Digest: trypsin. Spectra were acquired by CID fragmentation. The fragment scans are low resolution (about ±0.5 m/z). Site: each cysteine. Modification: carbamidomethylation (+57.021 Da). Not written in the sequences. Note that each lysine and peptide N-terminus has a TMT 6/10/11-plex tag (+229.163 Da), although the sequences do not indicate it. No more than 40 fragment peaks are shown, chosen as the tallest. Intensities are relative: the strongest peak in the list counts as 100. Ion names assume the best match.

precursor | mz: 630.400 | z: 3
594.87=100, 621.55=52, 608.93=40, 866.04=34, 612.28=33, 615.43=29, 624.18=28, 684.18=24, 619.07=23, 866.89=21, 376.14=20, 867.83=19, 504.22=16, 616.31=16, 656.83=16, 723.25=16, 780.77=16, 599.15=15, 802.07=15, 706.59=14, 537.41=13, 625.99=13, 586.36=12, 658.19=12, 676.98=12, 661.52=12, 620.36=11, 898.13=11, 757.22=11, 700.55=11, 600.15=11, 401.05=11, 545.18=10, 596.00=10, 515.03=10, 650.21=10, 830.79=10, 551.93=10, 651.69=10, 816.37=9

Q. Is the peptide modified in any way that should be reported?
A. Nope.

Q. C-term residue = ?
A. Lysine, i.e. K.

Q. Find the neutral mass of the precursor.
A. In daltons, 1888.178, from (m/z − 1.00728) × 3.

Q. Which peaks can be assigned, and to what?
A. [(376.14, "y1+ +K"), (537.41, "y6++"), (816.37, "b5+")]

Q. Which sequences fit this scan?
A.
1. VDVLCGIGIKK, probability 0.98

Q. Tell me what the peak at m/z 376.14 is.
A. The signal at m/z 376.14 is annotated y1+: the last residue (K), charge 1+.